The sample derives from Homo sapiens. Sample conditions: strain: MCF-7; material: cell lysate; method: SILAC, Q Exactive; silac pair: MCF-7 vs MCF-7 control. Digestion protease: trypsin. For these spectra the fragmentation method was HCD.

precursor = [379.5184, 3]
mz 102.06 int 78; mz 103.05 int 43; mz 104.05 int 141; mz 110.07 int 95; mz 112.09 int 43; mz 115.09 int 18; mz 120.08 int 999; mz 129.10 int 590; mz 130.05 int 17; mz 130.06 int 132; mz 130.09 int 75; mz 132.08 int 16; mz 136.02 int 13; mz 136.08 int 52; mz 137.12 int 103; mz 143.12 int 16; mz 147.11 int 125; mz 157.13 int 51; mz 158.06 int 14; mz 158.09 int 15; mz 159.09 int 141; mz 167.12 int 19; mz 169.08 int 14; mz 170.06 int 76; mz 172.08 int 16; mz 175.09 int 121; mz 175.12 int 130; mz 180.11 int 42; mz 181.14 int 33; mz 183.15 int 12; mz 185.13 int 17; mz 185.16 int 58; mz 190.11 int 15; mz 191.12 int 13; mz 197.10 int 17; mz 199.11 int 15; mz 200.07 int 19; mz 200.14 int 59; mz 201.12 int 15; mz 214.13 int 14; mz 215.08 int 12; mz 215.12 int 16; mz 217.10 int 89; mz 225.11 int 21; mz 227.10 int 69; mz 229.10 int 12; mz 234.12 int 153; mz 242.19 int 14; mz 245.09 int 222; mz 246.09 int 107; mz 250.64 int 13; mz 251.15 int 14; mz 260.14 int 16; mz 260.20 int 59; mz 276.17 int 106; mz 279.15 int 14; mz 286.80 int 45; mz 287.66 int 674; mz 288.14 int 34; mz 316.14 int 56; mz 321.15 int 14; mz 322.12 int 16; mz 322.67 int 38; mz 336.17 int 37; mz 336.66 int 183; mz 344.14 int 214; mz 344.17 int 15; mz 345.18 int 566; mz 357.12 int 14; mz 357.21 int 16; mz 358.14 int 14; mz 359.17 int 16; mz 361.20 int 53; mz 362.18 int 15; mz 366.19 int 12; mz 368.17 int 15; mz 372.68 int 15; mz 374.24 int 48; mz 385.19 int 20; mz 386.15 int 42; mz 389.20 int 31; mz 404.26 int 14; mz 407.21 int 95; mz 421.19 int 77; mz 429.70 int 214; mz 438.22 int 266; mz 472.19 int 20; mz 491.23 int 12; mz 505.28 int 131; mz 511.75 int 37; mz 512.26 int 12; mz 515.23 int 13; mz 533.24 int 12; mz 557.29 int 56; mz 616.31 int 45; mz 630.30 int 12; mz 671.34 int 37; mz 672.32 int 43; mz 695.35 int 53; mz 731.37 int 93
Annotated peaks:
175.12 y1
361.20 y2
287.66 y4++
345.18 y5++
438.22 y6++
511.75 y7++
158.09 y1-NH3
344.17 y2-NH3
250.64 y3-NH3++
557.29 y4-NH3
279.15 y4-NH3++
672.32 y5-NH3
336.66 y5-NH3++
429.70 y6-NH3++
245.09 b2-NH3
234.12 a2
214.13 int(GR)
515.23 int(WN(+0.98)GR)
112.09 imm. R-NH3
120.08 imm. F
159.09 imm. W
Peptide call: NFWN(+0.98)GRWR
Confidence: 0.99
PTMs: deamidation on N4 | Calculated monoisotopic mass: 1135.5312 Da | Bonds covered: 6 of 7 | Stretches of unproven order: G5-R6